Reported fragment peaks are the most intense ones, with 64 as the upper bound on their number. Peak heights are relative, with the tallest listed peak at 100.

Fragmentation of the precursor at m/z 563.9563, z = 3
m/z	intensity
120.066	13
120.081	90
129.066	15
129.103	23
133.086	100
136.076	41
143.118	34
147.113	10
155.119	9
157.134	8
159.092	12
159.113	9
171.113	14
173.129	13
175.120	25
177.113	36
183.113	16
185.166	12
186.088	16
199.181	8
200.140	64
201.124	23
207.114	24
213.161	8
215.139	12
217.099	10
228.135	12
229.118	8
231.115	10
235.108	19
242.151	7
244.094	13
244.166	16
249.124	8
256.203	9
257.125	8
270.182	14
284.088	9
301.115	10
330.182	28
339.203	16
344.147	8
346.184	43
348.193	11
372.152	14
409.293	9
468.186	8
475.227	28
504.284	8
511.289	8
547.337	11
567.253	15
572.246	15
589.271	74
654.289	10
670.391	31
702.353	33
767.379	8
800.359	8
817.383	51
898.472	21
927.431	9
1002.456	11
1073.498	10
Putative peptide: FSLVGIAGQDLNEGNR (confident)
Mods: none
Chemical formula: C72H116N22O25
Precursor mass error: -0.7 ppm
Protein: Plastin-2 (Lcp1, Q61233)
Protein positions: 473-488
Precursor neutral mass: 1688.847 Da
Order not fixed by the main ion series: F1-S2, V4-G5, G8-Q9, G14-N15
Ions assigned: 175.120 (y1), 346.184 (y3), 475.227 (y4), 589.271 (y5), 702.353 (y6), 817.383 (y7), 1002.456 (y9), 1073.498 (y10), 235.108 (b2), 348.193 (b3), 504.284 (b5), 572.246 (y5-NH3), 800.359 (y7-NH3), 927.431 (y8-H2O), 217.099 (b2-H2O), 330.182 (b3-H2O), 670.391 (b7-H2O), 207.114 (a2), 129.066 (int. AG), 143.118 (int. GI-CO), 171.113 (int. GI), 173.129 (int. SL-CO), 183.113 (int. SL-H2O), 185.166 (int. LV-CO), 186.088 (int. GQ), 200.140 (int. LN-CO), 201.124 (int. SL), 213.161 (int. LV), 228.135 (int. LN), 229.118 (int. DL), 242.151 (int. GIA), 244.094 (int. QD), 257.125 (int. AGQ), 270.182 (int. LVG), 301.115 (int. GQD), 372.152 (int. AGQD), 120.081 (immonium F)

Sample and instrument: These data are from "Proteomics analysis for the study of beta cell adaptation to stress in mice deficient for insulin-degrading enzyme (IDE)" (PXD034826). Derived from Mus musculus. Recorded for this sample: strain: NOD; material: pancreatic islets. Proteins were subjected to digestion with trypsin. The instrument in this experiment was timsTOF. These are deconvoluted peaks, so an ion of higher charge, the precursor included, can appear at its 1+ m/z.